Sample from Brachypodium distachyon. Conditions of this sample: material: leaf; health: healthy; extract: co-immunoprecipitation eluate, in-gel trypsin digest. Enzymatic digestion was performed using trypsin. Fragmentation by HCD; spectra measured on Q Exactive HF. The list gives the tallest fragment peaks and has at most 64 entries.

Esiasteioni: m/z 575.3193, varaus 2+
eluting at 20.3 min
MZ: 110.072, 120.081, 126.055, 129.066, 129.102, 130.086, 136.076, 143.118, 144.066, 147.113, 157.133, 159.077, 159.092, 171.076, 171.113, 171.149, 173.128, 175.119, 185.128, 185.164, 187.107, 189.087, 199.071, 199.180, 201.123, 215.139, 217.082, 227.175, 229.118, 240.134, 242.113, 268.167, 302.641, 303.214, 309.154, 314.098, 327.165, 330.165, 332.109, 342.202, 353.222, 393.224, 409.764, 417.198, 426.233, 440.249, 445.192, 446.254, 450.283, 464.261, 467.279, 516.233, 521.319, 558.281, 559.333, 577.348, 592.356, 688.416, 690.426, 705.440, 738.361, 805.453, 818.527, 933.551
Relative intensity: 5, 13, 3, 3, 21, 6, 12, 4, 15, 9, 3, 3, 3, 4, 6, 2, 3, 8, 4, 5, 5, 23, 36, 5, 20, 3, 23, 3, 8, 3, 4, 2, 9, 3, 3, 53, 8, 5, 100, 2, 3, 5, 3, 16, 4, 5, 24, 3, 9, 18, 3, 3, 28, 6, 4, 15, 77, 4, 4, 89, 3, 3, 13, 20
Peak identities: no ion series assigned
ID: unassigned